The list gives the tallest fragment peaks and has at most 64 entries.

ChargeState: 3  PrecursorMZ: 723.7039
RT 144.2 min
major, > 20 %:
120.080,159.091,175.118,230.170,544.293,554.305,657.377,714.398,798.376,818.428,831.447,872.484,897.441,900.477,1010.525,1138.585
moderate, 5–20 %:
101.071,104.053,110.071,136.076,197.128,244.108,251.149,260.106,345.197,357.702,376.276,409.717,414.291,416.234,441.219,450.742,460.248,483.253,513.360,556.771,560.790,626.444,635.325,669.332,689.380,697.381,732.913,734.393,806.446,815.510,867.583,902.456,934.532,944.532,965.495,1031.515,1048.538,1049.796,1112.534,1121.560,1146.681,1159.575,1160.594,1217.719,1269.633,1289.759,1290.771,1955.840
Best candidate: [+229.1629]-DAQIGWMQIVEDLHER
Reliability: almost certain
Not ruled out: none close
Modified residues: a TMT 6/10/11-plex tag on the N-terminus | Intensity explained: 64% | Bonds covered: 14 of 15 | Source protein: RAB3 GTPase activating non-catalytic protein subunit 2 (RAB3GAP2, A0ABI7W399) | Neutral mass: 2168.090 Da | Residues whose order the peaks leave open: H14-E15
Explained peaks: 175.118 -> y1 | 441.219 -> y3 | 554.305 -> y4 | 669.332 -> y5 | 798.376 -> y6 | 897.441 -> y7 | 1010.525 -> y8 | 1138.585 -> y9 | 1269.633 -> y10 | 345.197 -> b1 | 416.234 -> b2 | 544.293 -> b3 | 657.377 -> b4 | 714.398 -> b5 | 900.477 -> b6 | 1031.515 -> b7 | 1159.575 -> b8 | 1121.560 -> y9-NH3 | 560.790 -> y9-H2O++ | 872.484 -> a6 | 244.108 -> int(GW) | 251.149 -> int(LH) | 260.106 -> int(MQ) | 101.071 -> Q immonium | 104.053 -> M immonium | 110.071 -> H immonium | 159.091 -> W immonium | 230.170 -> whole tag

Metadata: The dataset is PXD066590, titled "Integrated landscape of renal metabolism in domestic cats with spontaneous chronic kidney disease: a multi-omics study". Biological source: Felis catus. The sample: material: kidney medulla. Digest: trypsin. Which instrument? Orbitrap Fusion Lumos.